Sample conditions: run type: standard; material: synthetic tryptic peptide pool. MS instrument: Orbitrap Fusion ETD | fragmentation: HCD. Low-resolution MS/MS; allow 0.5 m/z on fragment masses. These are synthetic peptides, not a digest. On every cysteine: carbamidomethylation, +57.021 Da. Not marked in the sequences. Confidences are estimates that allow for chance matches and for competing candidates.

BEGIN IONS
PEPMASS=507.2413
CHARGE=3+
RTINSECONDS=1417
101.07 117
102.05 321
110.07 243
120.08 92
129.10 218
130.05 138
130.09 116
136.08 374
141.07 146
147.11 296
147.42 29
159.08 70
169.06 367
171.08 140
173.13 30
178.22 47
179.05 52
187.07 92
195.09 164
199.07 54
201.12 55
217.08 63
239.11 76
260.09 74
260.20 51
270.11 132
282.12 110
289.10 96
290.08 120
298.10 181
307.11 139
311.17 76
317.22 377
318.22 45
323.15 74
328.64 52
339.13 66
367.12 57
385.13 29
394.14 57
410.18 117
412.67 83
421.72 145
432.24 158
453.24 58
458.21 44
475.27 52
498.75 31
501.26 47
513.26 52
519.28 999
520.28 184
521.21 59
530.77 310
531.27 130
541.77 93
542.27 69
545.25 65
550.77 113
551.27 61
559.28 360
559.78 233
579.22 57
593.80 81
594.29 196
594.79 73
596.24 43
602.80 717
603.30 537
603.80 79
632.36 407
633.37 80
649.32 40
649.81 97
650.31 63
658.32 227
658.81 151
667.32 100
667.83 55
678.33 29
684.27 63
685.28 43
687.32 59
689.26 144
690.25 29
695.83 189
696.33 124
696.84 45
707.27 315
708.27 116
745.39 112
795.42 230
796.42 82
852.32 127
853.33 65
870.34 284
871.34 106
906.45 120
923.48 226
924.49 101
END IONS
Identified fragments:
120.08 F immonium
187.07 b2-18
432.24 y4
458.21 b4
519.28 y5
520.28 y5 isotope
632.36 y6
633.37 y6 isotope
658.32 y12^2
906.45 y9
Best candidate: GFRPRGGCISNDSP
Match confidence: strong
Alternatives: none
Mods: only the fixed ones | Chemical formula: C62H98N22O21S | Backbone bonds with an ion: 6 of 13 | Precursor neutral mass: 1518.702 Da | Termini: one end was not made by the enzyme | Residues the ladder does not order: G1-F2, R3-P4, G6-C8, N11-P14